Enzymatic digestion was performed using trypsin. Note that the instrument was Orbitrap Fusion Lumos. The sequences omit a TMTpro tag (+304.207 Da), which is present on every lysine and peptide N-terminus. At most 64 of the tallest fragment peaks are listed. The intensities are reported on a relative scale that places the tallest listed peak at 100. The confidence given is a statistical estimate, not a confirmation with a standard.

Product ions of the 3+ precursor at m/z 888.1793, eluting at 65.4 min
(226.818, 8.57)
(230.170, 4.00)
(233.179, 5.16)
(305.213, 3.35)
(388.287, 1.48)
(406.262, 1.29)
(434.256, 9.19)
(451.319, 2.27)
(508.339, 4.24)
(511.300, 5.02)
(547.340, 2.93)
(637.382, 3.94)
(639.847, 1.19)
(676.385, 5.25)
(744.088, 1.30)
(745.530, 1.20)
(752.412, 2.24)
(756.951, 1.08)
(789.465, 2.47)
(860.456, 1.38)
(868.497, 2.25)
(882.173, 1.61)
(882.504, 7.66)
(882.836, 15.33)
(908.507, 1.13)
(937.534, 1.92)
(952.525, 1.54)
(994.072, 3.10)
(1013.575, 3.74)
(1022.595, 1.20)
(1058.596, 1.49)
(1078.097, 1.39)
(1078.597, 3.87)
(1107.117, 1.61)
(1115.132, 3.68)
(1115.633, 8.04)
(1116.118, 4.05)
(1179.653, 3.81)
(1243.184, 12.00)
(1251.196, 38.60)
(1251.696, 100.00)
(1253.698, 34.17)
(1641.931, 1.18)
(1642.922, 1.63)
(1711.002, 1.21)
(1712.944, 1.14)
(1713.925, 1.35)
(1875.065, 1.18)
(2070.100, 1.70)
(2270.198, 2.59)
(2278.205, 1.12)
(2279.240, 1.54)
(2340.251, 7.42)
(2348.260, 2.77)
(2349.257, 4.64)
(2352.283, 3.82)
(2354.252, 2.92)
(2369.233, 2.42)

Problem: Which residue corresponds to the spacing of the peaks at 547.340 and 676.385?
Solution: For a gap of 129.045, the match is glutamate (E), with residue mass 129.043.

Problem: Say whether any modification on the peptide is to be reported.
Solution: No modifications to list.

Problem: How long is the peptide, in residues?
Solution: Residue count: 14.

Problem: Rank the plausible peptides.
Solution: EIEIYKQELRDEGK
Assignment confidence: near certain, 99%

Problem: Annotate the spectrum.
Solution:
cleaved tag	305.213
a1	406.262
b1	434.256
y1	451.319
y2	508.339
y6++	511.300
b2	547.340
y3	637.382
y8++	639.847
b3	676.385
y4	752.412
b7++	756.951
b4	789.465
p-H2O+++	882.173
p-NH3+++	882.504
p-NH3+++ isotope	882.836
y5	908.507
y10++	937.534
b5	952.525
y11++	994.072
b11++	1013.575
y12++	1058.596
b12++	1078.097
y13++	1115.132
y13++ isotope	1115.633
b8	1641.931
b8 isotope	1642.922
y9	1711.002

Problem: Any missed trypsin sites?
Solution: 2, located after K6 and R10.

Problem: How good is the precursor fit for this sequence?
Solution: A theoretical m/z of 888.1792 puts the error at +0.1 ppm.